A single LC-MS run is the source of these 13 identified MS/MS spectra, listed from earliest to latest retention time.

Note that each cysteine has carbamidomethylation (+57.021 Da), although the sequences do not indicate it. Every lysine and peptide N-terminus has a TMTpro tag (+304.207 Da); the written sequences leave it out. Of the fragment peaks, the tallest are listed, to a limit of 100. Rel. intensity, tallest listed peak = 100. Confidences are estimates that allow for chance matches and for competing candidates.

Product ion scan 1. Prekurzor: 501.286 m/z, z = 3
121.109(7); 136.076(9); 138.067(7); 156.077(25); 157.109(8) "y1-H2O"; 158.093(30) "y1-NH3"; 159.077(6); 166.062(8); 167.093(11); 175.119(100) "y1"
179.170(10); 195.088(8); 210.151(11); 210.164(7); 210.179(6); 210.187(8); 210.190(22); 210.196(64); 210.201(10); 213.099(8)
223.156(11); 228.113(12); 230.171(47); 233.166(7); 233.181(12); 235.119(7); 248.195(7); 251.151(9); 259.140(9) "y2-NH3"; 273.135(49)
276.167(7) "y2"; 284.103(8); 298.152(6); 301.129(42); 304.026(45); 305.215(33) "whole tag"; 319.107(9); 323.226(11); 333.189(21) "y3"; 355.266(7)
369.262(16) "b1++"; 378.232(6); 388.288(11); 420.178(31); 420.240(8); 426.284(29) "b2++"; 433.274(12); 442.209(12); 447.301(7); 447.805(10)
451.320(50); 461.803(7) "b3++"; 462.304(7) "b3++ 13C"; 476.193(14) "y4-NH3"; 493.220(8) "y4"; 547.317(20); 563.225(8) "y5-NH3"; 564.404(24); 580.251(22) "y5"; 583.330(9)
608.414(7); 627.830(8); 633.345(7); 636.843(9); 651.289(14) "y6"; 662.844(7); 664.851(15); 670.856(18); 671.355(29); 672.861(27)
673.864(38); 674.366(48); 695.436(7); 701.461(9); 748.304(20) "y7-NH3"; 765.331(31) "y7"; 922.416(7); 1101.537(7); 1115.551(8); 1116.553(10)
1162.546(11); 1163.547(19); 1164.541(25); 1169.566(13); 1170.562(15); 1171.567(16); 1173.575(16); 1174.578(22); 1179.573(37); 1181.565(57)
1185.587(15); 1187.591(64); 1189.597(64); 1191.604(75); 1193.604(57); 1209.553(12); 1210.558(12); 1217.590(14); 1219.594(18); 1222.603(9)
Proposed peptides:
  KNASCGTR 0.99
Modifications: only the fixed ones; Molecular formula: C49[13C]14H110N16[15N]4O19S; From protein: Protein transport protein Sec61 subunit beta (Sec61b, F7F271); Organism: Rattus norvegicus; Precursor neutral mass: 1500.836 Da

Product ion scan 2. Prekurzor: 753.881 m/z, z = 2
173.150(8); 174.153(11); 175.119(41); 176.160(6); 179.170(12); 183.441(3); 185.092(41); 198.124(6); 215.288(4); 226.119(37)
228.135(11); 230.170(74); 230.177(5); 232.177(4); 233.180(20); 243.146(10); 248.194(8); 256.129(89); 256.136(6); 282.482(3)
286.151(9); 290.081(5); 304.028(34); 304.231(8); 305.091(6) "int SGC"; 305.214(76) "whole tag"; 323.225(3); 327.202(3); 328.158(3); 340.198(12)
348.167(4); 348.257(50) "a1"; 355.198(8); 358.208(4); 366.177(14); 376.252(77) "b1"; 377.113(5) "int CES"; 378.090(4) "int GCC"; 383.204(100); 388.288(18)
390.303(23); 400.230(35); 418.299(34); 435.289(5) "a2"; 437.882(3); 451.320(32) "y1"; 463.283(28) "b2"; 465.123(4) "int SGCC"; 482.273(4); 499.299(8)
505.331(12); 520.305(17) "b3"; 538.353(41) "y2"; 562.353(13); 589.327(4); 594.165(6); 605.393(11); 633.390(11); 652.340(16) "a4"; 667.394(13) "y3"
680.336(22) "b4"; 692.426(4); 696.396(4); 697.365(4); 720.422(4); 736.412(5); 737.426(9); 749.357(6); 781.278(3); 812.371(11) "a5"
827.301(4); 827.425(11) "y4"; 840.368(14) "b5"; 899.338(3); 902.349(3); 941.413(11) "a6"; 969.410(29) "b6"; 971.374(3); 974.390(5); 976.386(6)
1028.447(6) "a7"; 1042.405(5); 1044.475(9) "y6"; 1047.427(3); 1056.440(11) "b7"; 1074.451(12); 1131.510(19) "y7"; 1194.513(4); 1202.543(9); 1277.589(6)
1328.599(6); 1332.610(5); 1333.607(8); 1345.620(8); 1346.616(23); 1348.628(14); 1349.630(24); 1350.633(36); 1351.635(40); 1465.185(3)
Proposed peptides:
  ASGCCESK 0.99
Modifications: only the fixed ones; Molecular formula: C48[13C]14H105N13[15N]4O21S2; From protein: Aldehyde oxidase 1 (Aox1, Q9Z0U5); Organism: Rattus norvegicus; Precursor neutral mass: 1505.747 Da

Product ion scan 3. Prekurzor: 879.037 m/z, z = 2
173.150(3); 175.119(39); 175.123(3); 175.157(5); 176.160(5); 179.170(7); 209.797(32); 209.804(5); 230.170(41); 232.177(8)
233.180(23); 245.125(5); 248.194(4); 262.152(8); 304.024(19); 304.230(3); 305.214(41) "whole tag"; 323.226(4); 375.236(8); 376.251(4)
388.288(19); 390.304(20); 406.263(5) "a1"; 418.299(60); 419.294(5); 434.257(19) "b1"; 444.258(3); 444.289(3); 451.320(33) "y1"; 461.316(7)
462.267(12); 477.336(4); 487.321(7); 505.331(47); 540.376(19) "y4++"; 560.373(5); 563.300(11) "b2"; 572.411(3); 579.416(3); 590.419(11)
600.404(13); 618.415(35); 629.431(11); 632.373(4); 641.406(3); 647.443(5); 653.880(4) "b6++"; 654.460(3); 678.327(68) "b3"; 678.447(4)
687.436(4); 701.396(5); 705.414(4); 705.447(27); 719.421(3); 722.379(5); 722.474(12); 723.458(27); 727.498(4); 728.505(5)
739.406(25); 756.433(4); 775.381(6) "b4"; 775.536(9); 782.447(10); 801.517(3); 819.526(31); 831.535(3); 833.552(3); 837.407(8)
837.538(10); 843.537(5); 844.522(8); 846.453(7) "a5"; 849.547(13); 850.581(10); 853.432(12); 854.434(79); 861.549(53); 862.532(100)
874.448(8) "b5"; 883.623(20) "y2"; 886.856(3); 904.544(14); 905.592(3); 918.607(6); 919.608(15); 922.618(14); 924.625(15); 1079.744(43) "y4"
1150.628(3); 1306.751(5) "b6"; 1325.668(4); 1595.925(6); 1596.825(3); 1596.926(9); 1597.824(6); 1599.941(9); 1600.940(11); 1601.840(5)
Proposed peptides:
  EEDPVKK 0.98
Modifications: only the fixed ones; Molecular formula: C60[13C]21H136N12[15N]6O23; Precursor neutral mass: 1756.059 Da
Probably mixed in: RYDDPEVQK/2 at m/z 879.49, with y3 678.447, b3 739.406, b4 854.434, y5 904.544

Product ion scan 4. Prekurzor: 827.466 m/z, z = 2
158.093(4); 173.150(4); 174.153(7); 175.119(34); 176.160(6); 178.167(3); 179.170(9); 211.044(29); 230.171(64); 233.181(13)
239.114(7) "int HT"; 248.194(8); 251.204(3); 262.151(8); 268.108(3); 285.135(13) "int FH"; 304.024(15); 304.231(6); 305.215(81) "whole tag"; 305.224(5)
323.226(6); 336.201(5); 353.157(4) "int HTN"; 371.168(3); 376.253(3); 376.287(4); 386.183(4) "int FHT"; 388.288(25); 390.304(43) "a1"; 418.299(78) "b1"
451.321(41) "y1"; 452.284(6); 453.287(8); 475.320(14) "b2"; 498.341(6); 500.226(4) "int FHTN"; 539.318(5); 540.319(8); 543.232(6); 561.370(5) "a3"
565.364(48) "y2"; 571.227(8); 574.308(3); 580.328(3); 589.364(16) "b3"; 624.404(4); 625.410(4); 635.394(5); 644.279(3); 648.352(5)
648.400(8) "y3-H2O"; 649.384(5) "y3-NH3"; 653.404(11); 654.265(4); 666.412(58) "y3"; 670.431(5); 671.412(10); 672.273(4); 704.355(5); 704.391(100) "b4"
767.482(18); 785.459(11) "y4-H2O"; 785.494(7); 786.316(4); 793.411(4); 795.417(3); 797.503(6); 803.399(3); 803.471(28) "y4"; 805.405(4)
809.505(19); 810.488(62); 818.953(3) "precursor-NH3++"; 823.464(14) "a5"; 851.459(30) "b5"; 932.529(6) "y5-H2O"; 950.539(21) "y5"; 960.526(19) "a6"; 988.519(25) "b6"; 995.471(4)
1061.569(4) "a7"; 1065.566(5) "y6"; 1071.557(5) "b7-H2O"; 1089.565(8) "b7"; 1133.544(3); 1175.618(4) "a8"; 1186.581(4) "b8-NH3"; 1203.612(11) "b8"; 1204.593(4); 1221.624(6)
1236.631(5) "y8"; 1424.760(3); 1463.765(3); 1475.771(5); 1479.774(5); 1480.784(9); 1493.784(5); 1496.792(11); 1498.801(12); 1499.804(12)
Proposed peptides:
  LGNDFHTNK 0.99
Modifications: only the fixed ones; Molecular formula: C61[13C]14H118N16[15N]4O21; Precursor neutral mass: 1652.917 Da

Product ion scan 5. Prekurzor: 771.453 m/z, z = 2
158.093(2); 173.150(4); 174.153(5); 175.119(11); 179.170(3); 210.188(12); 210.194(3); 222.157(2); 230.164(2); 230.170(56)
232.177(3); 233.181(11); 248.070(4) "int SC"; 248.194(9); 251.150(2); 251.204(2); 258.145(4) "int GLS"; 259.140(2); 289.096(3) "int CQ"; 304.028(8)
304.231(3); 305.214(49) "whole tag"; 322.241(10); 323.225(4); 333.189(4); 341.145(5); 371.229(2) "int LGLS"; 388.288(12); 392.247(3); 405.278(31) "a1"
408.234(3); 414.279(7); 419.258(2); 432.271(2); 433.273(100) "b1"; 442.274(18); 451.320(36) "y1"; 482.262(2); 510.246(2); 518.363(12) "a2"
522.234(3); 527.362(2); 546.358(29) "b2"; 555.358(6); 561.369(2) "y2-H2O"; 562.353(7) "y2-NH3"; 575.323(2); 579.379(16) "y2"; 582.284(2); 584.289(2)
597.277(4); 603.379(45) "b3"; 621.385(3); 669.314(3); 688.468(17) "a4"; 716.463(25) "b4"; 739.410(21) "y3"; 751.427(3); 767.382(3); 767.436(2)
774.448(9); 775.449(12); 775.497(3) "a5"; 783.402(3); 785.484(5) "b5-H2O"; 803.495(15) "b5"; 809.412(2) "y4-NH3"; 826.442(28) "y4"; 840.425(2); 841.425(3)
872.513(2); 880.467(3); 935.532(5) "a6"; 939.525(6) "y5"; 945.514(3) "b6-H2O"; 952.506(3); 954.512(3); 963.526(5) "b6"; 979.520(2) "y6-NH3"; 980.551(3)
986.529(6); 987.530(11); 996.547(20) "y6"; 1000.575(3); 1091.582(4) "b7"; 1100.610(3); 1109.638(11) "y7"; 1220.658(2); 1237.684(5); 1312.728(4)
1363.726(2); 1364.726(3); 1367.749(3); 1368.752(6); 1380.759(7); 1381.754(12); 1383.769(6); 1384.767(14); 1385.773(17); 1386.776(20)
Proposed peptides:
  QLGLSCQK 0.99
Modifications: only the fixed ones; Molecular formula: C54[13C]14H118N14[15N]4O19S; Precursor neutral mass: 1540.891 Da

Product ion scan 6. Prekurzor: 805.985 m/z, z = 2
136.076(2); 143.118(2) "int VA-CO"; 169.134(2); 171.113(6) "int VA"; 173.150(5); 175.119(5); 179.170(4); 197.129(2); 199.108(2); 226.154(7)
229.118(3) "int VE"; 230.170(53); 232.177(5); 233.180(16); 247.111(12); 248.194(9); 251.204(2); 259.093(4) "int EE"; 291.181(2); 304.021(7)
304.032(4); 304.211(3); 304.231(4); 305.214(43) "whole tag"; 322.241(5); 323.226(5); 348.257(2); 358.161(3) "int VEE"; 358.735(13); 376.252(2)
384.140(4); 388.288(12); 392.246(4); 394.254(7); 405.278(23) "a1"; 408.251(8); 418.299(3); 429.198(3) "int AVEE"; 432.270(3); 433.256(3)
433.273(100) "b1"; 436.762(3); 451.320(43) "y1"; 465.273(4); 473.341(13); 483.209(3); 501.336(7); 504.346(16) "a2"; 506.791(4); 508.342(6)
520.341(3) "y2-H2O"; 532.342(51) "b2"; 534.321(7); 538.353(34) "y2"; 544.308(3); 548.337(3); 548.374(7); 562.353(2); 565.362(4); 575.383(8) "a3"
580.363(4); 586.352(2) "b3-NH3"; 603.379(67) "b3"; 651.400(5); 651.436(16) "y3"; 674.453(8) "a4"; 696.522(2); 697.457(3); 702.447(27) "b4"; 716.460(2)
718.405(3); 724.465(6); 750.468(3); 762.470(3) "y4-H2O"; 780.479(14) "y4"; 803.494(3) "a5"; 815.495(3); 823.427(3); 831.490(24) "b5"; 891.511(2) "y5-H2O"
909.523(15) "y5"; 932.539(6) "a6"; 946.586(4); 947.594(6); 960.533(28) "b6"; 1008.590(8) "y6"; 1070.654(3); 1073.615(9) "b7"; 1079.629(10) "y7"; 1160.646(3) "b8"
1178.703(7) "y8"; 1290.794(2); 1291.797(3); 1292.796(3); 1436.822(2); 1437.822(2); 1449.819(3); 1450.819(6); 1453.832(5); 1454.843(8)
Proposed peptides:
  QVAVEELSK 0.99
Modifications: only the fixed ones; Molecular formula: C59[13C]14H125N13[15N]4O22; Precursor neutral mass: 1609.955 Da

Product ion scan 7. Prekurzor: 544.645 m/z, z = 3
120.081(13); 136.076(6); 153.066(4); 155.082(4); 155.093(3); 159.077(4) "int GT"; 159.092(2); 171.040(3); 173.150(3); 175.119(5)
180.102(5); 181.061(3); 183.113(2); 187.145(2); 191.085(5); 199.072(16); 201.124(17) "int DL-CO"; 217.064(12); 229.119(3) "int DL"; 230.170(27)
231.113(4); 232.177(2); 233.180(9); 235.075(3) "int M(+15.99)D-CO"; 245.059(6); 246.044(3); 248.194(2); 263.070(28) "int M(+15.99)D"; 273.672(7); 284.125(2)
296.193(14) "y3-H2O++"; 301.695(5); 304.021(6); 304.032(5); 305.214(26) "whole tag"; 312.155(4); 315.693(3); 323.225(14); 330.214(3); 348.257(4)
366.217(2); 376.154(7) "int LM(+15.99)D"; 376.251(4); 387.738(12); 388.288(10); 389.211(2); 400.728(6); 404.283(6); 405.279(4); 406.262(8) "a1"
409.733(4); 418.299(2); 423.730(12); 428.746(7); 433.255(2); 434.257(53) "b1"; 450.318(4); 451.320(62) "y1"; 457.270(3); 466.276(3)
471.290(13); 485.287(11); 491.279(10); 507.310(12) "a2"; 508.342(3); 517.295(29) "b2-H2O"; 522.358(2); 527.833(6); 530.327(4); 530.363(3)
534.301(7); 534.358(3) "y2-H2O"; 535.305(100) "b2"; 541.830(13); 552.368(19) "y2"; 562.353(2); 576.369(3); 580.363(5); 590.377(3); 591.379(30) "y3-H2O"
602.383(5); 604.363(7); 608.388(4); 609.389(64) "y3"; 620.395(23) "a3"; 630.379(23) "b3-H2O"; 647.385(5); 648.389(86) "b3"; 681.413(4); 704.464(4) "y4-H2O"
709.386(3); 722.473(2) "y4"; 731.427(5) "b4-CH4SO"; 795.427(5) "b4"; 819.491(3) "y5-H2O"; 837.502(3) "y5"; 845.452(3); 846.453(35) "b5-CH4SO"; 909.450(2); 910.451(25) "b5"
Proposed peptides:
  ETLM(+15.99)DLGTK 0.99
Modifications: oxidation on M4; Molecular formula: C58[13C]14H124N12[15N]4O23S; From protein: Carbamoyl-phosphate synthase [ammonia], mitochondrial (Cps1, P07756); Organism: Rattus norvegicus; Precursor neutral mass: 1630.913 Da

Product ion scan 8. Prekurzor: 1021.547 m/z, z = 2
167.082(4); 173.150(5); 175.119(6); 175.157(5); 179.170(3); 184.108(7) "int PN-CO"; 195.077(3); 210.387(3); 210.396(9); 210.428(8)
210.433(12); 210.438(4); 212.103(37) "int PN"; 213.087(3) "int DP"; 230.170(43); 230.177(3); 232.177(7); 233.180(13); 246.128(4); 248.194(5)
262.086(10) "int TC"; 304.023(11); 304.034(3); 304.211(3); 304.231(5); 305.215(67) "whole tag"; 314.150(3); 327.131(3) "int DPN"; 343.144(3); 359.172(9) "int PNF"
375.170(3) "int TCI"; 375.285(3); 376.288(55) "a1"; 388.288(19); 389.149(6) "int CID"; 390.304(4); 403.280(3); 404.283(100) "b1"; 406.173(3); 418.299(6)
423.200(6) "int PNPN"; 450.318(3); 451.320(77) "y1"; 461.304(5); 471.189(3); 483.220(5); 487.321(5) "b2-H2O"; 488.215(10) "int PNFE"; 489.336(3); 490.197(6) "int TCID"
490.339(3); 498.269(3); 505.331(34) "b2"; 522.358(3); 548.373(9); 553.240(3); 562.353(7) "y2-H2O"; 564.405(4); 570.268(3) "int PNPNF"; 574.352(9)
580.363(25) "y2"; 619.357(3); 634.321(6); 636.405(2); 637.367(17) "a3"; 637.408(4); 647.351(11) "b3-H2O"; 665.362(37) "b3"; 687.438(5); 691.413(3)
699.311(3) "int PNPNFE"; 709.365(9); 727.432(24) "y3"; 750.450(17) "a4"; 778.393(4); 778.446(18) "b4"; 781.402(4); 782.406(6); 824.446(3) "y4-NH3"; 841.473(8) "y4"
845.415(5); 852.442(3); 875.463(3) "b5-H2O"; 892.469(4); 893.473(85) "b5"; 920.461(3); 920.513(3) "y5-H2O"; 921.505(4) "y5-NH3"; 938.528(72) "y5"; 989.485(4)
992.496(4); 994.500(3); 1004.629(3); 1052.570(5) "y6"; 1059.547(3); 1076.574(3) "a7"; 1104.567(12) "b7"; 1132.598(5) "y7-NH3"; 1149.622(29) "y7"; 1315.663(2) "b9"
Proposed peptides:
  VTCIDPNPNFEK 0.99
Modifications: only the fixed ones; Molecular formula: C78[13C]14H146N18[15N]4O27S; From protein: Thiol methyltransferase 1A (Tmt1a, Q3KRE2); Organism: Rattus norvegicus; Precursor neutral mass: 2041.079 Da

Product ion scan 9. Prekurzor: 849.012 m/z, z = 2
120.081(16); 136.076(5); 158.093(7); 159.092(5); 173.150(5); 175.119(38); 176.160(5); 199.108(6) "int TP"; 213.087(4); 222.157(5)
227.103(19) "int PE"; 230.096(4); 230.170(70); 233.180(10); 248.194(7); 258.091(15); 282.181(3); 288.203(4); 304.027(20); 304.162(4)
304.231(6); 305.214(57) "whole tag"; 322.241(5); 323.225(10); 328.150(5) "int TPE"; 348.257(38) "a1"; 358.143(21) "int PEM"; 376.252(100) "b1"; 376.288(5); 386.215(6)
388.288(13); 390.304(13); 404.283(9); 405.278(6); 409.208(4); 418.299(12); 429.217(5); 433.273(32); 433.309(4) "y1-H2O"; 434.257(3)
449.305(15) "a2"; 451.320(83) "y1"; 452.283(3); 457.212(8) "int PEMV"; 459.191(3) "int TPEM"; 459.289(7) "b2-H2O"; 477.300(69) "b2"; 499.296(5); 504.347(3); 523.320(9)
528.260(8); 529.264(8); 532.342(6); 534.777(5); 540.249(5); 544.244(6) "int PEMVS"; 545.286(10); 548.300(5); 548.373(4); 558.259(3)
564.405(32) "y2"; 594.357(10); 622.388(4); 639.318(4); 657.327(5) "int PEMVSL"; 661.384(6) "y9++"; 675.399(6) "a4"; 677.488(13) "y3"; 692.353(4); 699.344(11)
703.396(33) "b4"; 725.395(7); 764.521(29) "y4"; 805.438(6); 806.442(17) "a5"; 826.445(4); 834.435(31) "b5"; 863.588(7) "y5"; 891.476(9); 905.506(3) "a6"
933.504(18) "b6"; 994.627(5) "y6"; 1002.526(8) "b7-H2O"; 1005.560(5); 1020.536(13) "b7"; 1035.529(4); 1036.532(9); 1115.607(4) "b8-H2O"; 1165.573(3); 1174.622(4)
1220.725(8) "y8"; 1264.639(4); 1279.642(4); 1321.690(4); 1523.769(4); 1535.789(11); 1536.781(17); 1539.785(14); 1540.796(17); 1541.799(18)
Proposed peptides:
  ATPEMVSLLK 0.99
Modifications: only the fixed ones; Molecular formula: C64[13C]14H135N13[15N]4O21S; From protein: Glutaryl-CoA dehydrogenase, mitochondrial (Gcdh, A6IY64); Organism: Rattus norvegicus; Precursor neutral mass: 1696.009 Da
Probably mixed in: QVETELFPCLR/2 at m/z 848.46, with y1 175.119, y2 288.203, b2 532.342, y4 545.286, y5 692.353, y6 805.438, b5 891.476, y8 1035.529

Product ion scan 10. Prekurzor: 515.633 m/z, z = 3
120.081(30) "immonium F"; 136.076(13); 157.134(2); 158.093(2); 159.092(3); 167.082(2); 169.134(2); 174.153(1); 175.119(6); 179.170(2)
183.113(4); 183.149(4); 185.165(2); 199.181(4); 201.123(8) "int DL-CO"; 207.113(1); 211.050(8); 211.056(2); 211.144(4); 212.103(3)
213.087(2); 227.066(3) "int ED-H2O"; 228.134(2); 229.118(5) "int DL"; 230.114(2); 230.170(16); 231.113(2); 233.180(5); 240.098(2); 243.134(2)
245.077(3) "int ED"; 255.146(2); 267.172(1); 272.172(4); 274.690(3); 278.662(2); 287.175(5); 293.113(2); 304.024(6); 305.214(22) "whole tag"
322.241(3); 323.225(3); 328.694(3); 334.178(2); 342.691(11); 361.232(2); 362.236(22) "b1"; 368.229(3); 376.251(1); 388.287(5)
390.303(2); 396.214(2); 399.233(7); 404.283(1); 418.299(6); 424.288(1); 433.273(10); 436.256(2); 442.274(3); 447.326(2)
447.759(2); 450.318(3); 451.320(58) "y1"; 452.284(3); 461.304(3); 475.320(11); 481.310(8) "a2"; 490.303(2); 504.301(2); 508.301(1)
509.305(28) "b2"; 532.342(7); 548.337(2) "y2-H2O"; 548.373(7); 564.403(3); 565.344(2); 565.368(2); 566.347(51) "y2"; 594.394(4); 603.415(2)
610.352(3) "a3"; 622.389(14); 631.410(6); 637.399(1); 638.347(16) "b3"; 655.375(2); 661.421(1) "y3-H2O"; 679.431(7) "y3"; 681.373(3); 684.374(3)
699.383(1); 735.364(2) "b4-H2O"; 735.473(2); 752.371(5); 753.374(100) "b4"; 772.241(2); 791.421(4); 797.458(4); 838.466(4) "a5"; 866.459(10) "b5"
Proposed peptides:
  GFEDLLDK 0.99
Modifications: only the fixed ones; Molecular formula: C58[13C]14H115N11[15N]4O21; From protein: Solute carrier family 22 member 7 (Slc22a7, Q5RLM2); Organism: Rattus norvegicus; Precursor neutral mass: 1543.877 Da

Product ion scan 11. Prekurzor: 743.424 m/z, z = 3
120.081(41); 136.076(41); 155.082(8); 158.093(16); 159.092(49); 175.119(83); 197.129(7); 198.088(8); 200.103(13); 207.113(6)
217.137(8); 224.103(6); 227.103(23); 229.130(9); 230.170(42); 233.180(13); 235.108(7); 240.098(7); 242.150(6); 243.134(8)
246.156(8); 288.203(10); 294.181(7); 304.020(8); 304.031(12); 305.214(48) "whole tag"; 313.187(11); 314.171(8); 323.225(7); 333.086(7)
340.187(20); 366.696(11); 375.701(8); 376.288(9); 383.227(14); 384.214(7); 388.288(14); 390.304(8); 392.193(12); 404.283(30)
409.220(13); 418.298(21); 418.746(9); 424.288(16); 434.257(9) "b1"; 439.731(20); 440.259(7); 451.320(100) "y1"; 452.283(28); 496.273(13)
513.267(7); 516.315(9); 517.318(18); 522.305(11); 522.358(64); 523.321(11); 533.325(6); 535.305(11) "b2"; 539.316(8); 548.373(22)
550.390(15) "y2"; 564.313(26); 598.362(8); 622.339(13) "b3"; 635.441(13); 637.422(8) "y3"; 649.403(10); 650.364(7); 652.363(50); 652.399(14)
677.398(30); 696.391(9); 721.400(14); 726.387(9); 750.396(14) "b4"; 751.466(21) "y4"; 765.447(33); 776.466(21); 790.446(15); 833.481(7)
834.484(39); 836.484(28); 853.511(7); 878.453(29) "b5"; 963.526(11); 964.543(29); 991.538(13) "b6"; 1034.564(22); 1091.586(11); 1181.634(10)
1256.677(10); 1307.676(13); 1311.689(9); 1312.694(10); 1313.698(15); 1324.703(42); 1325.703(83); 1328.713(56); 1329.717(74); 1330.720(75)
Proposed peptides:
  ETSQQLMIELNSVK 0.90
Modifications: only the fixed ones; Molecular formula: C84[13C]14H168N20[15N]4O31S; From protein: Early endosome antigen 1 (Eea1, A0A8I6AIN6); Organism: Rattus norvegicus; Precursor neutral mass: 2227.250 Da

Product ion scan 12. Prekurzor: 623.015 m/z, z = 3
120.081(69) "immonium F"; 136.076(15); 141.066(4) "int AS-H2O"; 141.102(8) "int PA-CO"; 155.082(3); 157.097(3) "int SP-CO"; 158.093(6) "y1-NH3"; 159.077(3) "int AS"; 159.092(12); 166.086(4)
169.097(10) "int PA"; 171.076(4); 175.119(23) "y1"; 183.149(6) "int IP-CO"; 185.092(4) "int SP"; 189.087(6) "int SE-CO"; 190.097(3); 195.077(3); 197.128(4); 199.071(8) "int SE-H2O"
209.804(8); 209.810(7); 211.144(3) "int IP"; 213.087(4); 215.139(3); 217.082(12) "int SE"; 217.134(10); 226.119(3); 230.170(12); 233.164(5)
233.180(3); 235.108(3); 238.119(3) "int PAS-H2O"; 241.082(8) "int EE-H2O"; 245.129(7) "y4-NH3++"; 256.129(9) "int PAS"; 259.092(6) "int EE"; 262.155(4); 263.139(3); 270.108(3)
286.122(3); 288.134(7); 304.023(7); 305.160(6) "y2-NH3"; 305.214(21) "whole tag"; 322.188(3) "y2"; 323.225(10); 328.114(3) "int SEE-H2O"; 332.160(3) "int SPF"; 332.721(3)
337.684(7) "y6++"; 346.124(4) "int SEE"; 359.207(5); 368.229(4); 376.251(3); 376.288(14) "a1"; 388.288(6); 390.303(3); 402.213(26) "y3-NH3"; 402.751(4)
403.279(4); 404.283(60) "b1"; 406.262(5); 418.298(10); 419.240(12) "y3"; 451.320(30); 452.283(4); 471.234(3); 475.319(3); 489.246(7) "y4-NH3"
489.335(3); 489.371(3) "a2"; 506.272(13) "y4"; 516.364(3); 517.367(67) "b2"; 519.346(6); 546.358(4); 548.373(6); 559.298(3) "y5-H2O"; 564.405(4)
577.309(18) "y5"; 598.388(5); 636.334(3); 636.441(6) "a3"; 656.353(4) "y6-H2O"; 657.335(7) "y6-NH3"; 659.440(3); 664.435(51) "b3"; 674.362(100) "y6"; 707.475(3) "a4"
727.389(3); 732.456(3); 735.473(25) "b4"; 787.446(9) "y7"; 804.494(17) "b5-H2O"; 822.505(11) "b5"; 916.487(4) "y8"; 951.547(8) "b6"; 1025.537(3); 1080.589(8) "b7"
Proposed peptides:
  VLFASEEIPASPFR 0.99
Modifications: only the fixed ones; Molecular formula: C81[13C]7H136N18[15N]2O24; From protein: Filamin B (Flnb, A0A0G2JXT8); Organism: Rattus norvegicus; Precursor neutral mass: 1866.023 Da

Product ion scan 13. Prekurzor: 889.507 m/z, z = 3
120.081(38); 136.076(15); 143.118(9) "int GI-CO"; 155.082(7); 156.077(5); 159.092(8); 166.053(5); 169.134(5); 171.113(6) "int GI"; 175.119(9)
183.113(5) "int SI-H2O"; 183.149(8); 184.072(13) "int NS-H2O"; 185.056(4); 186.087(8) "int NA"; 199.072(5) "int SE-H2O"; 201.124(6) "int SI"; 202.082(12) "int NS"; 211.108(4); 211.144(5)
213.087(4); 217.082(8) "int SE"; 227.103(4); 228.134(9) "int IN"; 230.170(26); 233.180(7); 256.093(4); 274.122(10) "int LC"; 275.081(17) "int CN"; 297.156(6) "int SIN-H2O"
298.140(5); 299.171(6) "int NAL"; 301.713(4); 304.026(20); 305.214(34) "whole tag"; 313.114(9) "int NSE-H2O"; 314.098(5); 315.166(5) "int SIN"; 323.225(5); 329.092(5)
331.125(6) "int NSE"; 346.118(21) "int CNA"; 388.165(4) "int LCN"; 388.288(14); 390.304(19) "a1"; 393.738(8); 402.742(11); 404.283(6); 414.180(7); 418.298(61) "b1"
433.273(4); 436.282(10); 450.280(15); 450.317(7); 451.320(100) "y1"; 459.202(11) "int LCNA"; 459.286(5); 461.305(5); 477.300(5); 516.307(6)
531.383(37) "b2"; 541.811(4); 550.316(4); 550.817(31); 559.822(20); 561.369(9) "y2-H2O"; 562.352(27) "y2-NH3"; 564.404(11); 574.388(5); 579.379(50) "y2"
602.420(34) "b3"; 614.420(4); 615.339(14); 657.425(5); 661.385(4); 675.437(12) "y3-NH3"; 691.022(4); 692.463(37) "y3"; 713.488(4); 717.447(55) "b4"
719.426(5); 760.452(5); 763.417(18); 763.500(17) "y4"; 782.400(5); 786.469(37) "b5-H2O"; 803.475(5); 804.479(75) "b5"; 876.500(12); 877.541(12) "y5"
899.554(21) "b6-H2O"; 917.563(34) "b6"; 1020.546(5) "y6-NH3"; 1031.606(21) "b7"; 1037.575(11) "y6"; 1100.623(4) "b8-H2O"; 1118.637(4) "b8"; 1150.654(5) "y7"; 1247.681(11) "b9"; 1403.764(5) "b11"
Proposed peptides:
  ILADSINSEVGILCNALQK 0.99
Modifications: only the fixed ones; Molecular formula: C104[13C]14H202N26[15N]4O36S; From protein: Phenylalanine-4-hydroxylase (Pah, P04176); Organism: Rattus norvegicus; Precursor neutral mass: 2665.499 Da

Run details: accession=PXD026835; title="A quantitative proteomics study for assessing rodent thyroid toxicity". The material is from Rattus norvegicus. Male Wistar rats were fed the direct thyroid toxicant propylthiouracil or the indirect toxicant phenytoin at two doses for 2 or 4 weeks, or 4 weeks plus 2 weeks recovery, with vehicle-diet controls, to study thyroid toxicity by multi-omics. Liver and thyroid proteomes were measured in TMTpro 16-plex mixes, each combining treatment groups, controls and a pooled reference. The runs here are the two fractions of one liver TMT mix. The sample: strain: Wistar (RjHan:WI), male; material: liver; fraction: 1. Digestion enzyme: trypsin. Spectra from Q Exactive HF, fragmentation method HCD.